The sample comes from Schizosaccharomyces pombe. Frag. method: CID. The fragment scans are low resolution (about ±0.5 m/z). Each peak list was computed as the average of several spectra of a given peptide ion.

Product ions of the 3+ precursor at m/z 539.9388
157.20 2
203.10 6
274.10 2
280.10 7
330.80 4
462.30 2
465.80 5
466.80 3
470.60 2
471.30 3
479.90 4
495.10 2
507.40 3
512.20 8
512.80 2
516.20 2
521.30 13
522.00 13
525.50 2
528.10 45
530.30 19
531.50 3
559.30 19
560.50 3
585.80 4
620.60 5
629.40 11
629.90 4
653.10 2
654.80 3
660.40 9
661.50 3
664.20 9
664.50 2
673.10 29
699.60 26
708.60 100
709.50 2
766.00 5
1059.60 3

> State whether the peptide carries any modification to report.
None to report.

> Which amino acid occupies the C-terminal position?
Residue: arginine (R).

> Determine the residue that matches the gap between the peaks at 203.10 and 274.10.
The observed gap, 71.00, agrees with the residue mass of alanine (A), 71.04.

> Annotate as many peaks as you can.
ion	m/z
y12++	708.60
y11++	673.10
y12-H2O++	699.60
y4	559.30
b10++	530.30
b10-H2O++	521.30
y10++ or b12++	629.40
y11-H2O++ or y11-NH3++	664.20
y5	660.40
y4++	280.10
b2	203.10
y13++	766.00
y9++	585.80
b9++	479.90
y5++	330.80
y5 isotope	661.50
b10	1059.60
y3	462.30
b3	274.10
y1-H2O	157.20

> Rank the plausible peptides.
SDASSLHLFTPTWR (99%)

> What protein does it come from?
Uncharacterized protein C16G5.07c (SPBC16G5.07c, O60121), residues 32 to 45.

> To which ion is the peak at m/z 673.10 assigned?
The m/z 673.10 peak is y11++, meaning the last 11 residues (SSLHLFTPTWR), charge 2+.